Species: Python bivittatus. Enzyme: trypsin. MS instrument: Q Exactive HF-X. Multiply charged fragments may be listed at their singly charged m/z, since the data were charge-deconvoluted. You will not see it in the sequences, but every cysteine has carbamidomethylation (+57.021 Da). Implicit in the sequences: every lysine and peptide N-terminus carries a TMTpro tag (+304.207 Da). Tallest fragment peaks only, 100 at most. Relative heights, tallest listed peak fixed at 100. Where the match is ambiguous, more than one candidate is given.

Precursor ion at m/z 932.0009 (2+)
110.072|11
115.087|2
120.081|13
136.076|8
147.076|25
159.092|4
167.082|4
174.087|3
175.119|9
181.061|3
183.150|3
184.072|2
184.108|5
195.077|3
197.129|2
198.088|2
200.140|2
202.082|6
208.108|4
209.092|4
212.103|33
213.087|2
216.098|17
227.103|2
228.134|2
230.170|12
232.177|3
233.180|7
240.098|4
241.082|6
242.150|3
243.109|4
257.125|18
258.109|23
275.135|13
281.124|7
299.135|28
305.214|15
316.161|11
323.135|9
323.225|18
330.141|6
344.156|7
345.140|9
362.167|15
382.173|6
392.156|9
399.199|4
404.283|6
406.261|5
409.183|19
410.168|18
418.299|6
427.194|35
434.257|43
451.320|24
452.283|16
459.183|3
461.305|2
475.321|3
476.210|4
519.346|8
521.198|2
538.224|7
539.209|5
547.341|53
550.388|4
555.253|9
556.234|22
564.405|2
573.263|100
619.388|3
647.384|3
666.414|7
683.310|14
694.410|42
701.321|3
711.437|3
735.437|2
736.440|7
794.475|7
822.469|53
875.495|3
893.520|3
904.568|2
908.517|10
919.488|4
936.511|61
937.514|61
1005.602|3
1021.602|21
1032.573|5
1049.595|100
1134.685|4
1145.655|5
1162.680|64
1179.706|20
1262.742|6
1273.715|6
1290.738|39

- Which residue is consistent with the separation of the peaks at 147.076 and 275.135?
  Spacing 128.059 -> glutamine (Q), residue mass 128.059.

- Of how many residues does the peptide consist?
  Its length is 13 residues.

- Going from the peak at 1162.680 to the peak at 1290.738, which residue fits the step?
  The distance between the peaks is 128.058, which fits the residue mass of glutamine (Q), 128.059.

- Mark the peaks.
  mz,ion
147.08,y1
275.14,y2
362.17,y3
476.21,y4
573.26,y5
701.32,y6
434.26,b1
547.34,b2
694.41,b3
822.47,b4
936.51,b5
1049.60,b6
1162.68,b7
1290.74,b8
257.13,y2-H2O
258.11,y2-NH3
344.16,y3-H2O
345.14,y3-NH3
459.18,y4-NH3
555.25,y5-H2O
556.23,y5-NH3
683.31,y6-H2O
919.49,b5-NH3
1032.57,b6-NH3
1145.66,b7-NH3
1273.72,b8-NH3
406.26,a1
519.35,a2
666.41,a3
794.48,a4
908.52,a5
1021.60,a6
1134.69,a7
1262.74,a8
174.09,int NS-CO
184.07,int NS-H2O
184.11,int PN-CO
198.09,int SQ-H2O
200.14,int NI-CO
202.08,int NS
212.10,int PN
216.10,int SQ
228.13,int NI
242.15,int LQ
243.11,int QN
281.12,int PNS-H2O
299.14,int PNS
330.14,int NSQ
427.19,int QPNS
452.28,int ILQP
120.08,imm(F)
305.21,cleaved tag
937.51,b5 13C

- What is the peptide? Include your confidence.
  EIFQNILQPNSQQ
Confidence: firm